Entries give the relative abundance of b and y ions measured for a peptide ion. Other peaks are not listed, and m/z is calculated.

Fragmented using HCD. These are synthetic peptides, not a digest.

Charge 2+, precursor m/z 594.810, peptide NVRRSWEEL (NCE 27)
132.102 [120](y(1)) 214.119 [90](b(2)) 261.145 [100](y(2)) 307.180 [70](b(5)^2) 370.220 [80](b(3))
390.187 [60](y(3)) 400.220 [50](b(6)^2) 464.741 [719](b(7)^2) 526.321 [80](b(4)) 529.262 [999](b(8)^2)
537.788 [80](y(8)^2) 819.400 [90](y(6))

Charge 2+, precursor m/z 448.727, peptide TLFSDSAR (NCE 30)
175.119 [40](y(1)) 215.139 [200](b(2)) 333.188 [150](y(3)) 341.661 [20](y(6)^2) 448.215 [90](y(4))
535.247 [280](y(5)) 682.315 [999](y(6)) 795.400 [30](y(7))

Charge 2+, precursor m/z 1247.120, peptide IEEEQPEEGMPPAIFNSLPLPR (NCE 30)
175.119 [20](y(1)) 243.134 [120](b(2)) 272.172 [80](y(2)) 372.177 [90](b(3)) 482.309 [190](y(4))
501.219 [70](b(4)) 595.393 [10](y(5)) 629.278 [90](b(5)) 661.385 [140](y(12)^2) 682.425 [30](y(6))
796.468 [60](y(7)) 855.373 [10](b(7)) 932.985 [40](y(17)^2) 943.536 [130](y(8)) 984.416 [20](b(8))
1041.437 [50](b(9)) 1056.620 [40](y(9)) 1172.478 [60](b(10)) 1224.710 [90](y(11)) 1321.763 [999](y(12))
1452.803 [50](y(13)) 1509.825 [130](y(14)) 1638.867 [30](y(15)) 1864.963 [110](y(17))

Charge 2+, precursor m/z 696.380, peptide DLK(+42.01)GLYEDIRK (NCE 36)
147.113 [20](y(1)) 229.118 [230](b(2)) 303.214 [70](y(2)) 399.224 [330](b(3)) 416.298 [639](y(3))
456.245 [130](b(4)) 497.272 [20](y(8)^2) 531.325 [110](y(4)) 569.329 [20](b(5)) 582.325 [160](y(9)^2)
638.867 [10](y(10)^2) 660.367 [150](y(5)) 823.431 [430](y(6)) 936.515 [190](y(7)) 993.536 [999](y(8))
1163.642 [200](y(9))

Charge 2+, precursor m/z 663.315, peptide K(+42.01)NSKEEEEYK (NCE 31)
147.113 [569](y(1)) 285.156 [430](b(2)) 310.176 [999](y(2)) 372.188 [110](b(3)) 439.219 [130](y(3))
758.368 [80](b(6)) 826.346 [210](y(6)) 887.411 [220](b(7)) 954.441 [130](y(7)) 1016.453 [480](b(8))
1041.474 [559](y(8)) 1155.516 [140](y(9))

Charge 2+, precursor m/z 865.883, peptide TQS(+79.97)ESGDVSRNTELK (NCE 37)
147.113 [579](y(1)) 230.114 [679](b(2)) 260.197 [709](y(2)) 389.239 [70](y(3)) 473.769 [80](y(8)^2)
490.287 [110](y(4)) 603.310 [180](y(11)^2) 667.831 [170](y(12)^2) 760.431 [120](y(6)) 847.463 [460](y(7))
1061.559 [180](y(9)) 1118.580 [539](y(10)) 1205.612 [999](y(11)) 1334.655 [410](y(12))

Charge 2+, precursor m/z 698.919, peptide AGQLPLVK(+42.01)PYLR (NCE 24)
129.066 [20](b(2)) 175.119 [10](y(1)) 257.124 [490](b(3)) 370.208 [240](b(4)) 467.261 [20](b(5))
514.319 [480](y(8)^2) 548.319 [130](y(4)) 570.861 [110](y(9)^2) 580.345 [20](b(6)) 679.414 [60](b(7))
718.425 [130](y(5)) 817.493 [70](y(6)) 849.519 [60](b(8)) 930.577 [40](y(7)) 1027.630 [999](y(8))
1140.714 [50](y(9))